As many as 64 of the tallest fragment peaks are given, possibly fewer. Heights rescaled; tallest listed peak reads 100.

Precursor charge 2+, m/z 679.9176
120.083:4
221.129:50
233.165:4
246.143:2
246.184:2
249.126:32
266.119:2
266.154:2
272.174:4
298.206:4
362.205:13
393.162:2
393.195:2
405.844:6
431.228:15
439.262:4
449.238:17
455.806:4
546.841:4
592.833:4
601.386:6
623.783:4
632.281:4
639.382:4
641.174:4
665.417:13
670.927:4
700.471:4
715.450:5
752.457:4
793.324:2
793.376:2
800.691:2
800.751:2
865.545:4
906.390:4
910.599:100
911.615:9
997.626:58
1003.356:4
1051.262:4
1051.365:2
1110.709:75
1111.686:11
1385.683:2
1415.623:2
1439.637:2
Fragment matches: 910.60 y8, 1110.71 y10, 997.63 y9, 221.13 a2, 249.13 b2, 449.24 b4, 431.23 b4-H2O, 362.21 b3, 601.39 y5, 120.08 imm(F), 455.81 y8++, 700.47 y6, 246.18 y2
Suggested sequence: TFLSPLVELLVK
Posterior probability: 0.99
Next best: nothing close
Intensity explained: 73%
Backbone bonds with an ion: 6 of 11
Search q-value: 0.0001
Order taken from the database: T1-F2, P5-L6, E8-L10, V11-K12

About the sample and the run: The sample derives from Actinidia chinensis. Experimental condition: material: extracellular vesicles from pollen; treatment: germinated pollen; medium: germination medium (10% sucrose, boric acid, calcium nitrate). Proteolysis was carried out with trypsin. What were the spectra measured on? TripleTOF 6600.